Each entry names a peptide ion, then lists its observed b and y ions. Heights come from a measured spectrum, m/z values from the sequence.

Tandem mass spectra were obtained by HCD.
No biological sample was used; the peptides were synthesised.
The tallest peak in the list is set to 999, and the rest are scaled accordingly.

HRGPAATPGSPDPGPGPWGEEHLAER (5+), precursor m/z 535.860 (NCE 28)
(175.12, 45) (y1)
(252.13, 13) (y6+++)
(260.14, 10) (b5++)
(294.17, 39) (b2)
(295.66, 47) (b6++)
(304.16, 21) (y2)
(311.49, 9) (b10+++)
(313.17, 36) (y5++)
(343.85, 23) (b11+++)
(346.19, 217) (b7++)
(351.19, 5) (b3)
(375.20, 81) (y3)
(376.18, 99) (y9+++)
(377.70, 32) (y6++)
(394.71, 13) (b8++)
(408.53, 136) (y10+++)
(414.54, 40) (b13+++)
(423.22, 201) (b9++)
(427.54, 40) (y11+++)
(433.55, 46) (b14+++)
(442.22, 6) (y7++)
(459.89, 720) (y12+++)
(465.90, 20) (b15+++)
(466.74, 659) (b10++)
(470.73, 40) (y8++)
(478.90, 61) (y13+++)
(484.90, 19) (b16+++)
(488.28, 61) (y4)
(511.25, 991) (y14+++)
(515.26, 22) (b11++)
(517.26, 6) (b17+++)
(519.28, 26) (b5)
(549.59, 8) (y15+++)
(563.77, 199) (y9++)
(572.78, 999) (b12++)
(579.28, 12) (b18+++)
(581.94, 37) (y16+++)
(590.32, 91) (b6)
(612.29, 350) (y10++)
(621.30, 18) (b13++)
(625.34, 50) (y5)
(640.80, 301) (y11++)
(641.30, 200) (b20+++)
(649.82, 212) (b14++)
(662.31, 17) (y19+++)
(689.33, 668) (y12++)
(691.36, 254) (b7)
(717.84, 285) (y13++)
(726.85, 15) (b16++)
(754.38, 30) (y6)
(766.37, 402) (y14++)
(823.88, 19) (y15++)
(845.44, 25) (b9)
(883.43, 17) (y7)
(932.47, 31) (b10)
(940.45, 68) (y8)
(1126.53, 20) (y9)
(1144.55, 8) (b12)
(1223.58, 11) (y10)
(1280.60, 12) (y11)

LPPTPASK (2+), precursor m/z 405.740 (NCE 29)
(147.11, 32) (y1)
(211.14, 174) (b2)
(234.14, 54) (y2)
(300.67, 88) (y6++)
(305.18, 11) (y3)
(349.20, 999) (y7++)
(402.23, 487) (y4)
(503.28, 65) (y5)
(600.34, 838) (y6)
(697.39, 162) (y7)

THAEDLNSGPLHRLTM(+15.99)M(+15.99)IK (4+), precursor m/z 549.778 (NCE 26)
(147.11, 86) (y1)
(239.11, 347) (b2)
(277.61, 20) (b5++)
(310.15, 41) (b3)
(334.16, 46) (b6++)
(391.18, 76) (b7++)
(424.57, 311) (y10+++)
(434.69, 105) (b8++)
(439.19, 46) (b4)
(443.58, 214) (y11+++)
(463.20, 35) (b9++)
(472.59, 250) (y12+++)
(510.60, 155) (y13+++)
(531.28, 169) (y8++)
(554.22, 785) (b5)
(587.83, 107) (y9++)
(636.35, 821) (y10++)
(653.33, 324) (y17+++)
(664.86, 718) (y11++)
(667.30, 528) (b6)
(708.38, 999) (y12++)
(765.40, 473) (y13++)
(781.35, 224) (b7)
(879.46, 83) (y15++)
(925.40, 35) (b9)

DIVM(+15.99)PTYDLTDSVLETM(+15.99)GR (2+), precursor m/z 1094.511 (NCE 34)
(175.12, 70) (y1)
(229.12, 859) (b2)
(232.14, 136) (y2)
(328.19, 999) (b3)
(475.22, 241) (b4)
(480.22, 251) (y4)
(722.35, 206) (y6)
(908.45, 419) (y8)
(1124.53, 187) (y10)
(1237.61, 200) (y11)
(1352.64, 308) (y12)
(1713.80, 261) (y15)

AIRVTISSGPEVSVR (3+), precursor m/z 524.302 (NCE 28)
(175.12, 52) (y1)
(185.13, 24) (b2)
(230.65, 5) (y4++)
(271.18, 33) (b5++)
(274.19, 29) (y2)
(327.72, 16) (b6++)
(341.23, 28) (b3)
(343.70, 999) (y6++)
(361.22, 275) (y3)
(371.23, 62) (b7++)
(372.21, 235) (y7++)
(414.75, 16) (b8++)
(415.72, 58) (y8++)
(440.30, 16) (b4)
(443.26, 25) (b9++)
(459.24, 26) (y9++)
(460.29, 341) (y4)
(491.79, 12) (b10++)
(515.78, 15) (y10++)
(541.35, 217) (b5)
(556.31, 11) (b11++)
(589.33, 237) (y5)
(605.84, 7) (b12++)
(649.36, 31) (b13++)
(654.43, 293) (b6)
(686.38, 578) (y6)
(693.89, 26) (y13++)
(741.46, 186) (b7)
(743.40, 223) (y7)
(750.43, 6) (y14++)
(828.49, 149) (b8)
(830.44, 163) (y8)
(885.52, 330) (b9)
(917.47, 101) (y9)
(1030.55, 5) (y10)
(1111.61, 20) (b11)

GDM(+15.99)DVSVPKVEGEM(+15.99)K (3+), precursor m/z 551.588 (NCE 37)
(147.11, 211) (y1)
(173.06, 158) (b2)
(294.15, 303) (y2)
(320.09, 228) (b3)
(418.71, 140) (y7++)
(435.12, 193) (b4)
(467.24, 999) (y8++)
(480.21, 346) (y4)
(516.77, 74) (y9++)
(560.29, 140) (y10++)
(609.25, 393) (y5)
(609.82, 41) (y11++)
(667.34, 166) (y12++)
(708.32, 533) (y6)
(836.42, 278) (y7)
(933.47, 819) (y8)
(1119.57, 56) (y10)

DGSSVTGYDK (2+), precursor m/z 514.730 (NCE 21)
(147.11, 63) (y1)
(173.06, 233) (b2)
(260.09, 338) (b3)
(262.14, 146) (y2)
(347.12, 96) (b4)
(385.19, 29) (y7++)
(425.20, 58) (y3)
(428.71, 203) (y8++)
(446.19, 100) (b5)
(457.22, 35) (y9++)
(482.22, 323) (y4)
(547.24, 70) (b6)
(583.27, 999) (y5)
(604.26, 13) (b7)
(682.34, 439) (y6)
(767.32, 22) (b8)
(769.37, 704) (y7)
(856.40, 229) (y8)
(882.35, 34) (b9)
(913.43, 17) (y9)

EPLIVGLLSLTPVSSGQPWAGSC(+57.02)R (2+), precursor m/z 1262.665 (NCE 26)
(175.12, 51) (y1)
(340.19, 37) (b3)
(453.27, 54) (b4)
(479.20, 52) (y4)
(550.24, 47) (y5)
(552.34, 71) (b5)
(722.44, 192) (b7)
(833.37, 341) (y7)
(835.53, 246) (b8)
(1018.45, 52) (y9)
(1136.69, 75) (b11)
(1192.52, 141) (y11)
(1388.64, 999) (y13)
(1489.69, 511) (y14)
(1602.77, 252) (y15)
(1689.80, 385) (y16)
(1802.89, 239) (y17)
(1972.99, 150) (y19)

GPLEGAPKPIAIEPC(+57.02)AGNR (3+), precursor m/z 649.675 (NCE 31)
(155.08, 256) (b2)
(175.12, 148) (y1)
(268.17, 118) (b3)
(289.13, 33) (y5++)
(289.16, 21) (y2)
(337.66, 389) (y6++)
(346.18, 87) (y3)
(397.21, 76) (b4)
(417.22, 132) (y4)
(480.78, 21) (b10++)
(516.30, 27) (b11++)
(525.27, 73) (b6)
(577.25, 114) (y5)
(599.31, 78) (y11++)
(622.32, 24) (b7)
(674.30, 999) (y6)
(711.88, 55) (y13++)
(775.91, 106) (y15++)
(803.35, 237) (y7)
(840.43, 147) (y16++)
(896.97, 93) (y17++)
(916.43, 107) (y8)
(960.55, 59) (b10)
(987.47, 111) (y9)
(1031.59, 166) (b11)
(1100.55, 31) (y10)
(1144.67, 67) (b12)
(1197.60, 237) (y11)
(1273.72, 78) (b13)

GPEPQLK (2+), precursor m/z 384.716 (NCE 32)
(147.11, 234) (y1)
(155.08, 747) (b2)
(243.16, 23) (y4++)
(260.20, 235) (y2)
(284.12, 96) (b3)
(356.21, 158) (y6++)
(388.26, 94) (y3)
(485.31, 999) (y4)
(614.35, 186) (y5)

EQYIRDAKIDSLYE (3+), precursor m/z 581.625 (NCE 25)
(148.06, 999) (y1)
(258.11, 132) (b2)
(311.12, 686) (y2)
(421.17, 40) (b3)
(424.21, 4) (y3)
(434.23, 10) (y7++)
(502.76, 8) (b8++)
(534.26, 9) (b4)
(559.30, 26) (b9++)
(605.31, 12) (y10++)
(616.82, 47) (b10++)
(660.33, 70) (b11++)
(661.85, 25) (y11++)
(690.36, 46) (b5)
(716.88, 225) (b12++)
(743.38, 130) (y12++)
(798.41, 72) (b13++)
(805.38, 16) (b6)
(807.41, 12) (y13++)
(876.42, 72) (b7)
(1004.52, 22) (b8)
(1117.60, 11) (b9)
(1232.63, 10) (b10)
(1319.66, 4) (b11)

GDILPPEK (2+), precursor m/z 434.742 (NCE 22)
(147.11, 11) (y1)
(173.06, 52) (b2)
(235.63, 8) (y4++)
(276.16, 3) (y2)
(286.14, 429) (b3)
(292.18, 7) (y5++)
(348.72, 67) (y6++)
(373.21, 43) (y3)
(399.22, 97) (b4)
(406.23, 4) (y7++)
(470.26, 999) (y4)
(496.28, 7) (b5)
(583.34, 376) (y5)
(696.43, 108) (y6)
(722.37, 9) (b7)

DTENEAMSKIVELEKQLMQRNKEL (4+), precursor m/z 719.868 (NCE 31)
(132.10, 116) (y1)
(217.08, 450) (b2)
(346.12, 82) (b3)
(389.24, 27) (y3)
(460.17, 68) (b4)
(503.71, 25) (b9++)
(510.62, 21) (y12+++)
(553.63, 30) (y13+++)
(560.25, 26) (b10++)
(580.32, 69) (y9++)
(586.66, 50) (y14+++)
(589.21, 135) (b5)
(624.35, 50) (y15+++)
(644.36, 236) (y10++)
(659.38, 54) (y5)
(660.25, 24) (b6)
(667.05, 39) (y16+++)
(696.06, 201) (y17+++)
(708.89, 176) (y11++)
(739.74, 242) (y18+++)
(763.42, 587) (y19+++)
(765.43, 218) (y12++)
(787.44, 67) (y6)
(806.43, 315) (y20+++)
(829.95, 430) (y13++)
(844.45, 999) (y21+++)
(872.78, 42) (b22+++)
(879.48, 434) (y14++)
(887.46, 924) (y22+++)
(915.79, 34) (b23+++)
(918.48, 113) (y7)
(936.02, 279) (y15++)
(1000.07, 57) (y16++)
(1031.57, 57) (y8)
(1043.59, 181) (y17++)
(1109.11, 118) (y18++)
(1144.63, 80) (y19++)
(1159.63, 59) (y9)